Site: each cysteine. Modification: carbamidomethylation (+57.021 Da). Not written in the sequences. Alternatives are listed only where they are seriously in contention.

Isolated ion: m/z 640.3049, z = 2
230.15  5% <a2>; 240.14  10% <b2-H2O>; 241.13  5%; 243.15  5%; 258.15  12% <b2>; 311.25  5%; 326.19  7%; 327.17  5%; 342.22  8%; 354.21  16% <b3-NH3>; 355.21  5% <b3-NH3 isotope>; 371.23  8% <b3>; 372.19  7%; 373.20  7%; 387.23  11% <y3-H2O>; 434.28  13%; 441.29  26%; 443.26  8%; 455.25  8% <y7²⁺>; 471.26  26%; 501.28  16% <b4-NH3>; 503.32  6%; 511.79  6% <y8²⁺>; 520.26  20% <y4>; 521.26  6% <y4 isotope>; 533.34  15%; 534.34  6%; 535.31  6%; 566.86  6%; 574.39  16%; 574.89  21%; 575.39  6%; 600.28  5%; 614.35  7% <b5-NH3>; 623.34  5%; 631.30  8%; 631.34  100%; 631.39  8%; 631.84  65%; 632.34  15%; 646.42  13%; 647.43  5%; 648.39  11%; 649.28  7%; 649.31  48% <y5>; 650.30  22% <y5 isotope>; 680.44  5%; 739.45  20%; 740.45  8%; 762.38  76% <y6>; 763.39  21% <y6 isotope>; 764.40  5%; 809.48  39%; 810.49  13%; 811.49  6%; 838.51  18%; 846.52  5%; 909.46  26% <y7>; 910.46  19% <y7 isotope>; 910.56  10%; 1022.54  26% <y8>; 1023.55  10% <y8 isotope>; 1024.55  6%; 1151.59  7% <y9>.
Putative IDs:
  QELFLEDEEK | 99%
PTMs: none | Error: -2.1 ppm | Source protein: ATPase histone chaperone YTA7 (YTA7, P40340) | Protein's organism: Saccharomyces cerevisiae | Stretches of unproven order: D7-K10

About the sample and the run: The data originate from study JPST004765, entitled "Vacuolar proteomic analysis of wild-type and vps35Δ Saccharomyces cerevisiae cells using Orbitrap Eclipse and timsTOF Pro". This sample is of Saccharomyces cerevisiae origin. Vacuoles isolated from stationary-phase yeast cells; label-free LC-MS/MS acquired on Orbitrap Eclipse and timsTOF Pro for cross-validation. Recorded for this sample: strain: BY4741; material: isolated vacuoles; genotype: vps35 deletion; time: stationary phase. The proteins were cleaved with trypsin. Fragment tolerance: 0.5 m/z.